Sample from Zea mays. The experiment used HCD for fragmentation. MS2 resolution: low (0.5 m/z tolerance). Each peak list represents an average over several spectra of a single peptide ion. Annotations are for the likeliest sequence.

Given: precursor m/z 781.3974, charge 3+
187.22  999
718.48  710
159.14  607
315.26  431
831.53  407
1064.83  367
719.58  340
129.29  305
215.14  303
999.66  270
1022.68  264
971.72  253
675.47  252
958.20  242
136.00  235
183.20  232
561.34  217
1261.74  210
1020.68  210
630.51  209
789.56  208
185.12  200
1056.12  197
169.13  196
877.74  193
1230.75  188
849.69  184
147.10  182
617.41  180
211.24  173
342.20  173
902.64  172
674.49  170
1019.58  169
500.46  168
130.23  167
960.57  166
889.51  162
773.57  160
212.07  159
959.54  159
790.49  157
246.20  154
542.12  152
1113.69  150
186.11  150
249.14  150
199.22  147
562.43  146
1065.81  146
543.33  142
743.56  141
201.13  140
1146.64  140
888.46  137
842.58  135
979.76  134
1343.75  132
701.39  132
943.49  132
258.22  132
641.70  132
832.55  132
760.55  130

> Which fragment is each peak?
129.29 -> y1-H2O+ | 147.10 -> y1+ | 159.14 -> imm. W | 187.22 -> a2+ | 215.14 -> b2+ or y4++ | 315.26 -> y3+ | 500.46 -> y10++ | 617.41 -> y6+ | 674.49 -> y13++ | 701.39 -> y7-NH3+ or a6+ | 718.48 -> y7+ | 719.58 -> y7+ iso1 | 831.53 -> y8+ | 832.55 -> y8+ iso1 | 902.64 -> y9+ | 971.72 -> y18++ | 999.66 -> y10+ | 1064.83 -> y19++ | 1113.69 -> y11+ | 1343.75 -> b11+

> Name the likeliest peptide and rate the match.
TLWSLQEHFSNPALTSTNPAK
Confidence: 0.99
Could also be: none

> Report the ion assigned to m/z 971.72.
m/z 971.72, ion y18++, the last 18 residues (SLQEHFSNPALTSTNPAK), charge 2+.

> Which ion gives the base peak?
m/z: 187.22 | Ion: a2+ | Description: the first 2 residues (TL), charge 1+, minus CO

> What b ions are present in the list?
b11.

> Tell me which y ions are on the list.
y1, y3, y6, y7, y8, y9, y10, y11, y13, y18 and y19.